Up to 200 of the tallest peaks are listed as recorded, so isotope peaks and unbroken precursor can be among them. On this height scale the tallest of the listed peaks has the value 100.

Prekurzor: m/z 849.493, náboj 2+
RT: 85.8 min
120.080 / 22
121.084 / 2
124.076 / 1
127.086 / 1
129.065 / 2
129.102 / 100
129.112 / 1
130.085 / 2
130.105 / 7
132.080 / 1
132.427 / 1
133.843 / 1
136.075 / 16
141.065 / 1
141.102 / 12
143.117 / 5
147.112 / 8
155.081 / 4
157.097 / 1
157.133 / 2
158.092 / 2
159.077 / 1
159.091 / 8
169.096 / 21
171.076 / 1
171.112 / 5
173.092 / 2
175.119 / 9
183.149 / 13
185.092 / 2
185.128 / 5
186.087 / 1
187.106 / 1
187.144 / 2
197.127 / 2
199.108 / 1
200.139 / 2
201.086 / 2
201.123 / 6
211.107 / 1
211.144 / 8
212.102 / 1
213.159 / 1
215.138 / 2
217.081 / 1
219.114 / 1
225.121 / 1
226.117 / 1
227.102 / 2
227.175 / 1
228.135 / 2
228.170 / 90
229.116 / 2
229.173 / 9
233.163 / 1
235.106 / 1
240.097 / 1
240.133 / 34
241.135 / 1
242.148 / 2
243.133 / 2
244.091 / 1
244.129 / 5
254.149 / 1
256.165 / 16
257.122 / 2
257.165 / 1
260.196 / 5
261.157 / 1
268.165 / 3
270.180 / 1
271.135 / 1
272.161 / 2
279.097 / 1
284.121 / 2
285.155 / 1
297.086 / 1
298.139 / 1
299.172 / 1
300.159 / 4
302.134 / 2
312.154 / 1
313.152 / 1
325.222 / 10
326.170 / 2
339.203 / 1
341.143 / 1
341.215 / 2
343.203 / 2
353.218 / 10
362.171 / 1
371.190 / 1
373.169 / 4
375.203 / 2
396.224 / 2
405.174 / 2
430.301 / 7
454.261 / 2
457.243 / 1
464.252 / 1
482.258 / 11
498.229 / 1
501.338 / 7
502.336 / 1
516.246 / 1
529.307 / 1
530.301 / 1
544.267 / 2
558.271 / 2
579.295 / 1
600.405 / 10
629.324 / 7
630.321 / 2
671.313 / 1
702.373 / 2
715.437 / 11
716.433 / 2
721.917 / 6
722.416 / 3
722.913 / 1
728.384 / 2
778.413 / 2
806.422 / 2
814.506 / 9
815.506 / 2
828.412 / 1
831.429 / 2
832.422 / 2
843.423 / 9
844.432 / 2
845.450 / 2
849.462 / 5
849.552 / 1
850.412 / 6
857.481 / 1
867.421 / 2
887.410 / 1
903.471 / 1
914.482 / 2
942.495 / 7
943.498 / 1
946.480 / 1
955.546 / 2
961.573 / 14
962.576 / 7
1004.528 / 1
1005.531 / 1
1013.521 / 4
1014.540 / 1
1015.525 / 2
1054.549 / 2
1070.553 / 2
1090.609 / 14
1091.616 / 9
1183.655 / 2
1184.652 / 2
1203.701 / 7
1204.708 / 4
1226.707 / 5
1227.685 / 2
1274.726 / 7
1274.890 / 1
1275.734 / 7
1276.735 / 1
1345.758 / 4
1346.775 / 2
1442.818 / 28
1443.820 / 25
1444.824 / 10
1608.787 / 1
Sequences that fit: {"(cam)-VVPAALEFVDVAGLIK": 0.70, "other": 0.30}
Measured neutral mass: 1696.971 Da
Assigned peaks:
120.08,immonium F
121.08,immonium F M+1
129.07,AG internal
129.10,a1
130.09,y1-17
130.11,a1 M+1
141.10,PA-28 internal
143.12,VA-28 internal
147.11,y1
157.10,b1
157.13,AL-28 internal
169.10,PA internal
171.11,VA internal
185.13,AL internal
197.13,VP internal
215.14,LE-28 internal
225.12,LE-18 internal
227.18,LI internal
228.14,VAG internal
228.17,a2
229.17,a2 M+1
240.13,PAA internal
241.14,PAA internal M+1
242.15,AGL internal
243.13,LE internal
256.17,b2
257.17,b2 M+1
260.20,y2
268.17,VPA internal
325.22,a3
339.20,VPAA internal
341.22,VAGL internal
353.22,b3
362.17,FVD internal
430.30,y4
482.26,PAALE internal
501.34,y5
600.41,y6
629.32,PAALEF internal
630.32,PAALEF internal M+1
715.44,y7
721.92,y14^2
722.42,y14^2 M+1
722.91,y14^2 M+2
814.51,y8
815.51,y8 M+1
961.57,y9
962.58,y9 M+1
1090.61,y10
1091.62,y10 M+1
1203.70,y11
1204.71,y11 M+1
1274.73,y12
1275.73,y12 M+1
1276.74,y12 M+2
1345.76,y13
1442.82,y14
1443.82,y14 M+1
1444.82,y14 M+2

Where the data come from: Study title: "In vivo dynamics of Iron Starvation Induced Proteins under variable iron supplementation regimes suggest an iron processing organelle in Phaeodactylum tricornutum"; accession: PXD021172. Source organism: Phaeodactylum tricornutum. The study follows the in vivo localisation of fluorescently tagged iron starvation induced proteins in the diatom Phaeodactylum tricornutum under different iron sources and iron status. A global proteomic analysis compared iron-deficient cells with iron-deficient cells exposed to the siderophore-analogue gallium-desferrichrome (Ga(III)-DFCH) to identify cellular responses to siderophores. Experimental condition: material: cells. Protease used: trypsin. Spectrometer: Q Exactive Plus.